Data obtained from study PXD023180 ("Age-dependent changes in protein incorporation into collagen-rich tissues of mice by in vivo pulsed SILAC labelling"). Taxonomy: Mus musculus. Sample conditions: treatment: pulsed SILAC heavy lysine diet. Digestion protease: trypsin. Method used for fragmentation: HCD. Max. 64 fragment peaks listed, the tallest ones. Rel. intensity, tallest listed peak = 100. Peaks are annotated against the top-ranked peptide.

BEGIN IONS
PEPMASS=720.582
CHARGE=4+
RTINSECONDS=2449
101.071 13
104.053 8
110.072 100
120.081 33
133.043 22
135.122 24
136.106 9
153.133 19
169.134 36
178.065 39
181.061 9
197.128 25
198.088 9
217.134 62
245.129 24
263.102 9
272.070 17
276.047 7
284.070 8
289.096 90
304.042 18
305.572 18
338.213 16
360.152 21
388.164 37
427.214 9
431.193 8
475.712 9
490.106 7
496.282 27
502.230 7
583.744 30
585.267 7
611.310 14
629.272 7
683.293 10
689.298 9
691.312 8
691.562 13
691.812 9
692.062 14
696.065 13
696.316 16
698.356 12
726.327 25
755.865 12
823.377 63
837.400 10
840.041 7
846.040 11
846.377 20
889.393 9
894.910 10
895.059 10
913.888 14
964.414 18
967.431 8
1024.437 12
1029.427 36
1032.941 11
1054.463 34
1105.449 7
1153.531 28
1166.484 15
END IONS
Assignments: [(153.13, "y1"), (338.21, "y3"), (496.28, "y5"), (611.31, "y6"), (1029.43, "y10"), (1166.48, "y11"), (583.74, "y11++"), (683.29, "y13++"), (913.89, "y18++"), (964.41, "y19++"), (1032.94, "y20++"), (846.04, "y25+++"), (895.06, "y26+++"), (197.13, "b2"), (135.12, "y1-H2O"), (136.11, "y1-NH3"), (1024.44, "y20-NH3++"), (169.13, "a2"), (431.19, "PFDA internal"), (502.23, "PFDAA internal"), (101.07, "Q immonium"), (104.05, "M immonium"), (110.07, "H immonium"), (120.08, "F immonium"), (846.38, "y25+++ iso1")]
Matches:
  VPFDAATLHTSTAMAAQHGMDDDGTGQK(+6.02) (0.90)
Mods: a heavy SILAC label on K28 | Intensity explained: 42% | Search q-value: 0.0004 | Protein match: Gelsolin (Gsn, P13020) | Measured neutral mass: 2878.299 Da | Stretches of unproven order: V1-P2, D4-L8, S11-A15, A16-Q17, G19-D22, G24-T25, G26-Q27